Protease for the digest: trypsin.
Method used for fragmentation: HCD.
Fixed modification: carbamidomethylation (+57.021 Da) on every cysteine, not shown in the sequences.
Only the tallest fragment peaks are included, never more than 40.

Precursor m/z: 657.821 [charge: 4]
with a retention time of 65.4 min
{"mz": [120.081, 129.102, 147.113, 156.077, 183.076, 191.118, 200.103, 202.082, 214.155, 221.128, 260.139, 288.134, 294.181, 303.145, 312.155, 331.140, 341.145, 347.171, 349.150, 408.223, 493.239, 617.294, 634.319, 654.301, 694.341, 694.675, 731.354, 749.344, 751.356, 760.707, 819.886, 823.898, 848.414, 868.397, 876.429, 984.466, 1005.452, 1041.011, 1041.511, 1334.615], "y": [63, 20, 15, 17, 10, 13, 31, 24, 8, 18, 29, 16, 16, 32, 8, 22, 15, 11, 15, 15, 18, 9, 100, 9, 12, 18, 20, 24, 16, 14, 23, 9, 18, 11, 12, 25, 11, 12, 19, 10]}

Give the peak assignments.
- 120.081: immonium F
- 129.102: y1-H2O+
- 147.113: y1+
- 200.103: int(AQ)
- 202.082: b2+
- 294.181: y2+
- 312.155: int(VDP)
- 331.140: b3-H2O+
- 341.145: int(PEN)
- 347.171: int(FAQ)
- 349.150: b3+
- 408.223: y3+
- 493.239: y8++
- 617.294: y5-NH3+
- 634.319: y5+
- 694.341: y17+++
- 694.675: y17+++ 13C
- 749.344: y6+
- 751.356: y12++
- 760.707: y19+++
- 819.886: y13++
- 848.414: y7+
- 876.429: y14++
- 984.466: y16++
- 1041.011: y17++
- 1041.511: y17++ 13C

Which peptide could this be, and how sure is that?
[+43.0058]-GTFAQLSELHCDKLHVDPENFK, confident